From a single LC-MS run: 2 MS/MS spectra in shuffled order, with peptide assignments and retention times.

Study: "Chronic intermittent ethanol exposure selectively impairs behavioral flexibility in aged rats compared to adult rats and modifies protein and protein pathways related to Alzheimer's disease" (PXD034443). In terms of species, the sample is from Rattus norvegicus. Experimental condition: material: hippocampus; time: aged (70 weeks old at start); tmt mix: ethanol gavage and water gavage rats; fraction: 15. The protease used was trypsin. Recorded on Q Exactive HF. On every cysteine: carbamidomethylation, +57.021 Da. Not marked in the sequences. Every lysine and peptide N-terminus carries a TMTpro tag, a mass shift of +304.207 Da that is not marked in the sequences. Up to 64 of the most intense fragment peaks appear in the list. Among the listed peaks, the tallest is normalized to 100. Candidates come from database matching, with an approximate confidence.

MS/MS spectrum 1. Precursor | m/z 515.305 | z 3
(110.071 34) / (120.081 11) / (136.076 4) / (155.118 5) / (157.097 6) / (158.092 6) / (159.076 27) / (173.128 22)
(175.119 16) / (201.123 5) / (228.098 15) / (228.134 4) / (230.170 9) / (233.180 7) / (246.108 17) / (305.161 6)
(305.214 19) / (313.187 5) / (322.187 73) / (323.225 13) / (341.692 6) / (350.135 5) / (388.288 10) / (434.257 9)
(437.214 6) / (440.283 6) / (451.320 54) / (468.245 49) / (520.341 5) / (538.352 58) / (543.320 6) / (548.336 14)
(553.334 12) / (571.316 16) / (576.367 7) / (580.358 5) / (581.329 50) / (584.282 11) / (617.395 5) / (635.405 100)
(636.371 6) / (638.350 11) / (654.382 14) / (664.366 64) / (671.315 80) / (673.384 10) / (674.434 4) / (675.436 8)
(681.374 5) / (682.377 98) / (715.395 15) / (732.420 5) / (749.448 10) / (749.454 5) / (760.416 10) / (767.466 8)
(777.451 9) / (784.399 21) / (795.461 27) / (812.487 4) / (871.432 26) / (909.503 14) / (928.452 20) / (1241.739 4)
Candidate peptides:
1. M(+31.99)LTINPSK, 0.90
Identified fragments: y3 at 635.405, b3 at 682.377, b3-H2O at 664.366, y2 at 538.352, y1 at 451.320, b2 at 581.329, b1 at 468.245, b4 at 795.461, whole tag at 305.214, b5 at 909.503, a3 at 654.382, a2 at 553.334, y4 at 749.448, b4-H2O at 777.451, a4 at 767.466, y2-H2O at 520.341, y3-H2O at 617.395, y4-NH3 at 732.420, int(IN) at 228.134
Elution time: 55.7 minutes

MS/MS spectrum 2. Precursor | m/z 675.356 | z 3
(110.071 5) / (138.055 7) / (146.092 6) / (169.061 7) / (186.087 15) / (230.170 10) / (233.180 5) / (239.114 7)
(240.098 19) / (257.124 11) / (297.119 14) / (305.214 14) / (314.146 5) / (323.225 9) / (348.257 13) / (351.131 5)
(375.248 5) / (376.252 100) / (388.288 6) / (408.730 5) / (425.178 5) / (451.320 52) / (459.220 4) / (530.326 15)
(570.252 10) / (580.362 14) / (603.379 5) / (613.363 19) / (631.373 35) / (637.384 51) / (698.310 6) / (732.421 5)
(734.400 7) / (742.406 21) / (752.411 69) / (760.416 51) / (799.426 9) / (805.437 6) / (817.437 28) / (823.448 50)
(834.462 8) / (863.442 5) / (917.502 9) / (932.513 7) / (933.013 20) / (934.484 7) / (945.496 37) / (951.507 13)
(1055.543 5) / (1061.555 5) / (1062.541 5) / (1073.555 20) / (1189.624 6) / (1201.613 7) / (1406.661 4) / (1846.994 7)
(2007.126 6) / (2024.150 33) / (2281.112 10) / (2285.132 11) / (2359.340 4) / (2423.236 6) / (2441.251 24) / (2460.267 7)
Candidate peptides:
1. APGTEGQQQAN(+0.98)GEK, 0.99
Identified fragments: b1 at 376.252, y4 at 752.411, y1 at 451.320, y3 at 637.384, b5 at 760.416, y5 at 823.448, b7 at 945.496, b4 at 631.373, b6 at 817.437, b5-H2O at 742.406, b8 at 1073.555, b4-H2O at 613.363, int(GQ) at 186.087, b3 at 530.326, y2 at 580.362, whole tag at 305.214, a1 at 348.257, y6 at 951.507, int(QQ) at 257.124, int(PGTEGQ) at 570.252, b6-H2O at 799.426, a7 at 917.502, y4-H2O at 734.400, b9 at 1201.613, y6-NH3 at 934.484, y5-H2O at 805.437, y8-H2O at 1189.624, a5 at 732.421, b8-H2O at 1055.543, a4 at 603.379, y7-NH3 at 1062.541, y7-H2O at 1061.555, int(GQQ) at 314.146
Elution time: 30.9 minutes